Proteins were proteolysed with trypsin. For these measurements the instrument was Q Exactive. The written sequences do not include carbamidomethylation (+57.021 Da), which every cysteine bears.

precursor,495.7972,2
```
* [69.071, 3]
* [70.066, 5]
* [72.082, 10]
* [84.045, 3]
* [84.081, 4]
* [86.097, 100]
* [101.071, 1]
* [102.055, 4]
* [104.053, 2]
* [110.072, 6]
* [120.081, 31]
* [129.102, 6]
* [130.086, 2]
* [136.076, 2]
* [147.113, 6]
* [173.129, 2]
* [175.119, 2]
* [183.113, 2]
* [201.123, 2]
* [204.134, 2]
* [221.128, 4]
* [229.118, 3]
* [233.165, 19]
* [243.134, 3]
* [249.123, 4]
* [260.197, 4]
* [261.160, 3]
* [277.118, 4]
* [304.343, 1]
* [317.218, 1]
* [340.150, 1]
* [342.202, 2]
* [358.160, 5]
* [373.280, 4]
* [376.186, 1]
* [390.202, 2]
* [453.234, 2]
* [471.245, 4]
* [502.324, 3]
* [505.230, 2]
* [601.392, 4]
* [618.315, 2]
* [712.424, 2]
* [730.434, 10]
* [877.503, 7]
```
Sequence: EIFVELLK
Estimated confidence: near certain
Mods: none | Molecular formula: C48H79N9O13 | Calculated monoisotopic mass: 989.5797 Da | Precursor error: +0.1 ppm | Explained intensity: 75% | Bond coverage: 6 of 7 | Protein: HECT-type E3 ubiquitin transferase (B11B22.010, A0A1Q9C4K0) | Protein positions: 1361-1368 | Measured neutral mass: 989.580 Da | Order taken from the database: E1-I2
Interpreted peaks:
ion	m/z
imm(V)	72.08
imm(E-H2O)	84.05
imm(K-NH3)	84.08
imm(L/I)	86.10
a1	102.06
imm(F)	120.08
y1-H2O	129.10
y1-NH3	130.09
y1	147.11
int(VE-CO)	201.12
int(VE)	229.12
int(IF-CO)	233.17
b2	243.13
y2	260.20
int(IF)	261.16
int(VEL)	342.20
y3	373.28
int(FVE)	376.19
b3	390.20
y4	502.32
y5	601.39
b5	618.32